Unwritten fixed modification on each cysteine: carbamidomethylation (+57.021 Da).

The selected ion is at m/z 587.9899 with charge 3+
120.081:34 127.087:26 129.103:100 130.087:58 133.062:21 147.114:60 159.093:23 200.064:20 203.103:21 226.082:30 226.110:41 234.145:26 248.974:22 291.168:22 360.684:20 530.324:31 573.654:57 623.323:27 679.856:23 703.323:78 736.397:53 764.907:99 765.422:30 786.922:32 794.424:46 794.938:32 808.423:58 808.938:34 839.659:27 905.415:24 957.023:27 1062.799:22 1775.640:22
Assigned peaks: y1 (147.114) | y2 (234.145) | y3 (291.168) | y10^2+ (530.324) | b6 (703.323) | b11^2+ (623.323) | b12^2+ (679.856) | b13^2+ (736.397) | b14^2+ (764.907) | b15^2+ (808.423) | y1-18 (129.103) | y1-17 (130.087)
Call: [+43.0058]-VRMSADAMLRALLGSK (very weak, 35%)
Measured neutral mass: 1760.948 Da

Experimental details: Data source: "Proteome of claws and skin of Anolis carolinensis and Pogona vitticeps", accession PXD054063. Species in the dataset: Anolis carolinensis and Pogona vitticeps. Experimental condition: material: back skin. Peptides were generated by digestion with trypsin. Instrument: Orbitrap Exploris 480; fragmentation: HCD.